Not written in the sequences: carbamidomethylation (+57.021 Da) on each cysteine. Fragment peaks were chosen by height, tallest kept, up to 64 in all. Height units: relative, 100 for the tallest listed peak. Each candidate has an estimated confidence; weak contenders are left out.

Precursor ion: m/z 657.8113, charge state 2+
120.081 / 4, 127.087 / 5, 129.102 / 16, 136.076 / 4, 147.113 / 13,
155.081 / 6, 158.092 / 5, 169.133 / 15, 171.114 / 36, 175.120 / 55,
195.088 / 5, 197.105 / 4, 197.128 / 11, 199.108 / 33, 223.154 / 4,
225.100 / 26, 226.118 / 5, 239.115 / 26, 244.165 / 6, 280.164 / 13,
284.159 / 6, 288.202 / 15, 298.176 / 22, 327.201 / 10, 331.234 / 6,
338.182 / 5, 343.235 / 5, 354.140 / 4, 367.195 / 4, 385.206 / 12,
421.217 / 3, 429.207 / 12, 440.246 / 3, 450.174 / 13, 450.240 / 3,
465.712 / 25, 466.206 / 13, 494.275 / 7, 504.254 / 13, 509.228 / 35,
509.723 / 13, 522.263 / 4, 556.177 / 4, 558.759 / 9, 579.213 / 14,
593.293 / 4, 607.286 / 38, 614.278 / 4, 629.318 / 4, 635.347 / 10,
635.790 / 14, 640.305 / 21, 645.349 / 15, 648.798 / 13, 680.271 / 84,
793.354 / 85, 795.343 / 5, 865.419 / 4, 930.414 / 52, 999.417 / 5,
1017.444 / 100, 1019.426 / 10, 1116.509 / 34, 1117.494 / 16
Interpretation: TPVSHITECDR (prob. 99%)
Modified residues: only the fixed ones | Monoisotopic mass: 1313.6034 Da | Cleavages seen: 9 of 10 | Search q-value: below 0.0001 | Neutral mass: 1313.608 Da | Order not fixed by the main ion series: C9-D10
Assigned peaks:
1017.444 → y8
793.354 → y6
680.271 → y5
175.120 → y1
930.414 → y7
607.286 → y10(2+)
171.114 → a2
509.228 → y8(2+)
1116.509 → y9
199.108 → b2
225.100 → internal SH
465.712 → y7(2+)
298.176 → b3
169.133 → internal PV-CO
579.213 → y4
504.254 → b5-H2O
280.164 → b3-H2O
450.174 → y3
648.798 → precursor-H2O(2+)
385.206 → b4
197.128 → internal PV
635.347 → b6
558.759 → y9(2+)
494.275 → a5
284.159 → internal PVS
999.417 → y8-H2O
338.182 → internal SHI
158.092 → y1-NH3
522.263 → b5
367.195 → b4-H2O
197.105 → internal SH-CO
421.217 → internal PVSH

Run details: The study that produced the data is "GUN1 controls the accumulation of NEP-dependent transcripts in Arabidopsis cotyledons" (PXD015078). This one is from Arabidopsis thaliana. Sample conditions: strain: Col-0; genotype: wild type; material: seedlings (cotyledons); treatment: none (no lincomycin); time: 6 days after sowing; extract: soluble protein fraction. For digestion, trypsin was used. MS/MS acquired on Q Exactive.